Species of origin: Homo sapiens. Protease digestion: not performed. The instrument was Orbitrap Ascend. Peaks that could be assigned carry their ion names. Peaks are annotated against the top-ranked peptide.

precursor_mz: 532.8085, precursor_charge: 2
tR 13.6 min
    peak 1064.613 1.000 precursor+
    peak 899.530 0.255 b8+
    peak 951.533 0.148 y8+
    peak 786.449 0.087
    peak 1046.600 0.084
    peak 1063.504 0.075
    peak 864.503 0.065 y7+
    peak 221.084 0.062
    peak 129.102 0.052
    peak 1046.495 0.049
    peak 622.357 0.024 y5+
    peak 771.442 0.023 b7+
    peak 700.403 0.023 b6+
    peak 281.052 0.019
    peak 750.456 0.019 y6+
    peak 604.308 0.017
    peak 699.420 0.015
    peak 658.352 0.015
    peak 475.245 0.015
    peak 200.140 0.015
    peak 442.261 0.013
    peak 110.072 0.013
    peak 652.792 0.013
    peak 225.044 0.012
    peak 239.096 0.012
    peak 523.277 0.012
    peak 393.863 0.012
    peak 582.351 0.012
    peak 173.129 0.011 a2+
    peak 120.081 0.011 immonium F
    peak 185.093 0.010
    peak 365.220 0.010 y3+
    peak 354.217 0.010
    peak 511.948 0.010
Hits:
- ISNKKEAKF (0.99)
Formula: C48H81N13O14
Monoisotopic mass: 1063.6026 Da
Share of listed intensity explained: 71%
Bond coverage: 7 of 8
Taxon: Homo sapiens
Stretches of unproven order: K5-E6